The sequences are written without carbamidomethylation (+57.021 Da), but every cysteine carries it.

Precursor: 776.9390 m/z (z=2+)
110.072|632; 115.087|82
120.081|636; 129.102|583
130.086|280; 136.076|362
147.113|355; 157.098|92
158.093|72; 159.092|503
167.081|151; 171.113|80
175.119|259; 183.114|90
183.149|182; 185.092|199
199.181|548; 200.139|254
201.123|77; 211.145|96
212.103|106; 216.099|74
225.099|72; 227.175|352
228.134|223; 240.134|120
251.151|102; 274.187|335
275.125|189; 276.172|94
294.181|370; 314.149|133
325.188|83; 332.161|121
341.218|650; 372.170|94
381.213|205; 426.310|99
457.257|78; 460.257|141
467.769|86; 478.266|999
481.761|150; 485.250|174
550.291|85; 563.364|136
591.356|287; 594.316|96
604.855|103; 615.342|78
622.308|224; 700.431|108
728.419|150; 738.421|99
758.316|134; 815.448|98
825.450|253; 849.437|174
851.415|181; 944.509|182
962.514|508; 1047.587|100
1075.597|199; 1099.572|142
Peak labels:
y4	478.266
b3	341.218
imm F	120.081
imm H	110.072
y1-H2O	129.102
a2	199.181
b8	962.514
y2	294.181
y1	147.113
b2	227.175
b5	591.356
y1-NH3	130.086
int IN-CO	200.139
y7	825.450
int IN	228.134
y3	381.213
b9	1075.597
int PS	185.092
int HH	275.125
b8-H2O	944.509
int LP-CO	183.149
int HSFL	485.250
int PS-H2O	167.081
b6	728.419
b8++	481.761
y9	1099.572
y4-H2O	460.257
a5	563.364
int PSF-H2O	314.149
int PSF	332.161
int IH	251.151
y6	738.421
b7	815.448
int LP	211.145
y2-H2O	276.172
int PS-CO	157.098
y9++	550.291
int HS	225.099
Sequence: IINIHHSFLPSFK, probability 0.99
Chemical formula: C75H113N19O17; Theoretical neutral mass: 1551.8562 Da; Intensity explained: 73%; Bond coverage: 11 of 12; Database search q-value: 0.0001

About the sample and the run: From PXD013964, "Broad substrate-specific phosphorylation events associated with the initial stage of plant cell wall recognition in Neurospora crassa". Material from Neurospora crassa was analysed. Sample conditions: strain: FGSC 2489; genotype: wild type; medium: Vogel's salts, pre-grown on 2% sucrose; treatment: glucomannodextrins; dose: 2 mM; time: 2 minute. Proteins were cut into peptides with trypsin. Analysis was carried out on Q Exactive.